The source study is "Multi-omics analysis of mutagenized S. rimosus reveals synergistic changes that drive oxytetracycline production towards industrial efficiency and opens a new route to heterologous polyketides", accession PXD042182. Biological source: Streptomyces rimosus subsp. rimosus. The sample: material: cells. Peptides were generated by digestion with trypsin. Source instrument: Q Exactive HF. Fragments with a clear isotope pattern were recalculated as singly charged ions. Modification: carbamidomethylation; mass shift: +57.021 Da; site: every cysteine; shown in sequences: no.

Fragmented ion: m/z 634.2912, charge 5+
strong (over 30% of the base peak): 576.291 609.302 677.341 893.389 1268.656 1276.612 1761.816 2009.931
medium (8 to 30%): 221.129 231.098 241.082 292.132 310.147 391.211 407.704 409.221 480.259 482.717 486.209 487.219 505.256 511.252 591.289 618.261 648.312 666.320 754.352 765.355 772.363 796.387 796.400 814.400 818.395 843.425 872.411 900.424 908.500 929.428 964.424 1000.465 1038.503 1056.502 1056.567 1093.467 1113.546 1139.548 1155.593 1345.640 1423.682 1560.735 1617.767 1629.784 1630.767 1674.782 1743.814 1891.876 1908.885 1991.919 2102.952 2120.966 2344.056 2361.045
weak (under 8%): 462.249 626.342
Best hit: AHTVAEYQEETFSGGHFYLADHTAAVCR - good, 95%
Theoretical neutral mass: 3166.4203 Da
Mass error: -0.2 ppm
Cleavages seen: 20 of 27
From protein: Phenyloxazoline synthase MbtB (mbtB2, A0ABY3YWJ5)
Location: 212-239
Species: Streptomyces rimosus
Precursor neutral mass: 3166.420 Da
Order not shown by the fragments: A1-V4, A25-R28
Fragment ions: b6 609.30; y16 1761.82; y6 677.34; y5 576.29; y11 1276.61; y18 2009.93; b6-H2O 591.29; y12 1423.68; y9 1000.47; y15 1674.78; b7 772.36; y17 1908.89; b5 480.26; y16-H2O 1743.81; y4 505.26; y10 1113.55; y7 814.40; y8 929.43; y19-H2O 2120.97; b7-H2O 754.35; y18-H2O 1991.92; internal YQ 292.13; b8 900.42; y13 1560.74; b4 409.22; y7-H2O 796.39; b4-H2O 391.21; y14 1617.77; internal ET 231.10; y7 2+ 407.70; y16-H2O 2+ 872.41; b5-H2O 462.25